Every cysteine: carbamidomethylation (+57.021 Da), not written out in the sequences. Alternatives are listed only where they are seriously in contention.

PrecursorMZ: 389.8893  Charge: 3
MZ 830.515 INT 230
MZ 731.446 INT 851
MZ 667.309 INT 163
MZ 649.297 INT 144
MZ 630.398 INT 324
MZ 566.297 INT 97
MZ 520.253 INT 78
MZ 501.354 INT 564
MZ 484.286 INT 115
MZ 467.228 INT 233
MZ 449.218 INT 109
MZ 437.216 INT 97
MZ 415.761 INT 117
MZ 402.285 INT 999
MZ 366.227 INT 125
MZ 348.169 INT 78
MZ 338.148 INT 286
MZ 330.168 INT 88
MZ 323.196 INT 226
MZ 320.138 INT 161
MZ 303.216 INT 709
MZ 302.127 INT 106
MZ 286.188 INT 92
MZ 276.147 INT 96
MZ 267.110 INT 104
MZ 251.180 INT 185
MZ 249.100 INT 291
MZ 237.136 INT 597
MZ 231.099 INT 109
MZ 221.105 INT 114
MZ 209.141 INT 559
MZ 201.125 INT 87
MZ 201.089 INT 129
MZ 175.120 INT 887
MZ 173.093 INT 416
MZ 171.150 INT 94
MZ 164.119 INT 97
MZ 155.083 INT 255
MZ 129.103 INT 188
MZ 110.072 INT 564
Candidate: AEHVTEVVKR (prob. 99%)
Modified residues: none
Molecular formula: C50H86N16O16
Error: +4.5 ppm
Measured neutral mass: 1166.646 Da
Residues whose order the peaks leave open: A1-E2
Ion assignments: 175.120 -> y1 | 303.216 -> y2 | 402.285 -> y3 | 501.354 -> y4 | 251.180 -> y4++ | 630.398 -> y5 | 731.446 -> y6 | 366.227 -> y6++ | 830.515 -> y7 | 415.761 -> y7++ | 484.286 -> y8++ | 323.196 -> y8+++ | 201.089 -> b2 | 338.148 -> b3 | 437.216 -> b4 | 667.309 -> b6 | 286.188 -> y2-NH3 | 320.138 -> b3-H2O | 520.253 -> b5-H2O | 649.297 -> b6-H2O | 173.093 -> a2 | 201.125 -> VT internal | 209.141 -> HV-CO internal | 231.099 -> TE internal | 237.136 -> HV internal | 249.100 -> EH-H2O internal | 267.110 -> EH internal | 330.168 -> VTE internal | 467.228 -> EHVT internal | 110.072 -> H immonium

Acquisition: Organism(s): Homo sapiens. Protease for the digest: trypsin. For these spectra the fragmentation method was HCD.